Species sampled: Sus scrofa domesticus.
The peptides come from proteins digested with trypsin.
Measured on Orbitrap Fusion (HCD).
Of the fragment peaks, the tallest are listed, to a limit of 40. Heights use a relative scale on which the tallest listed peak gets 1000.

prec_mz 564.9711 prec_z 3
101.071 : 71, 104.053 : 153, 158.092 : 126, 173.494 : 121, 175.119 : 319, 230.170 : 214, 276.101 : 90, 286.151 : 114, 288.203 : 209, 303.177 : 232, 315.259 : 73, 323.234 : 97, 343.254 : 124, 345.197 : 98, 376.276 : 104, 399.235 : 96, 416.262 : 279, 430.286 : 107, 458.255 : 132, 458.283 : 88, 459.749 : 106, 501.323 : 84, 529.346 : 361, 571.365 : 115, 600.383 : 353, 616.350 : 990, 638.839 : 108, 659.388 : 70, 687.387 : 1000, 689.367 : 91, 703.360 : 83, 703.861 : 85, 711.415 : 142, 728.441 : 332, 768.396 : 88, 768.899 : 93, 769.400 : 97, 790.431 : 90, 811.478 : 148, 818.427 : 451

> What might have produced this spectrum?
(tmt)-ISADAMM(ox)QALLGAR 95%

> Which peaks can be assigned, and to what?
101.071 [imm Q], 104.053 [imm M], 158.092 [y1-NH3], 175.119 [y1], 230.170 [whole tag], 276.101 [M(ox)Q internal], 286.151 [y3-NH3], 303.177 [y3], 315.259 [a1], 343.254 [b1], 399.235 [y4-NH3], 416.262 [y4], 430.286 [b2], 501.323 [b3], 529.346 [y5], 600.383 [y6], 616.350 [b4], 659.388 [a5], 687.387 [b5], 711.415 [y7-NH3], 728.441 [y7], 790.431 [a6], 811.478 [y8-CH4SO], 818.427 [b6]